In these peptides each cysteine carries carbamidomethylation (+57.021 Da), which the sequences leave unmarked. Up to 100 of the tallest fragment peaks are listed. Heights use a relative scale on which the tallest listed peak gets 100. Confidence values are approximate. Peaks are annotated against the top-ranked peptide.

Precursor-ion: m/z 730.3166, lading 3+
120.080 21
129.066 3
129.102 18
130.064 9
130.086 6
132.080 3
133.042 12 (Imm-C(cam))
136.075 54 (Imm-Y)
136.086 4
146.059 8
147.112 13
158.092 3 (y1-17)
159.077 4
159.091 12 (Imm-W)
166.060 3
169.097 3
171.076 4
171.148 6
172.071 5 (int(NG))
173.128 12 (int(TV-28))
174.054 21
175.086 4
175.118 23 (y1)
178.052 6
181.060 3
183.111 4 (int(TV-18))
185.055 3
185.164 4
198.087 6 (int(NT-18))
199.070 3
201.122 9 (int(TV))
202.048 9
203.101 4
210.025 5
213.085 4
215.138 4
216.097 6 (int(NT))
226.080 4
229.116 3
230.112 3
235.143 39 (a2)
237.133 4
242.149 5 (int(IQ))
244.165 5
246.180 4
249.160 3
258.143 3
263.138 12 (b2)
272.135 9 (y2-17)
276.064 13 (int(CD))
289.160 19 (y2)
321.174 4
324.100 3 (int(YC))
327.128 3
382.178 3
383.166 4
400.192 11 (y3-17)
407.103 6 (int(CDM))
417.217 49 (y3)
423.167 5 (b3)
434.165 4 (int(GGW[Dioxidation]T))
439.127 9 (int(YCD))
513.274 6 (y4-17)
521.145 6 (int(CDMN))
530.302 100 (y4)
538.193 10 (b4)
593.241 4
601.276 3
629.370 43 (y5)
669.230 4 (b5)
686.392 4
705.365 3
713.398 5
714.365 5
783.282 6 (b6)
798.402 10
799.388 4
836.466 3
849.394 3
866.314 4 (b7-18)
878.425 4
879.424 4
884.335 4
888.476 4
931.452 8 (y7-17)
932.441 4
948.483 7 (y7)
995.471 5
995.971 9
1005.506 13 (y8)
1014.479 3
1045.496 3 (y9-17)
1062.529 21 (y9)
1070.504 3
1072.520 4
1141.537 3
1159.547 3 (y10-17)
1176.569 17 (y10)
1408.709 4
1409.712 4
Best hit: VYCDMNTENGGW[Dioxidation]TVIQNR (prob. 0.90)
Molecular formula: C90H137N27O33S2 | Mass error: -1.5 ppm | Share of listed intensity explained: 65% | Cleavages seen: 14 of 17 | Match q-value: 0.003 | Protein: Fibrinogen beta chain (FGB, P02675) | Residues: 268-285 | Measured neutral mass: 2187.928 Da

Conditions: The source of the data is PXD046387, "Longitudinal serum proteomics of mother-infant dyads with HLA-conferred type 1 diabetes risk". Sample species: Homo sapiens. Conditions of this sample: material: cord blood serum; clinical group: HLA-conferred type 1 diabetes risk; time: birth. Protease used: trypsin. The peptide ions were fragmented by HCD; the mass spectrometer was Q Exactive HF.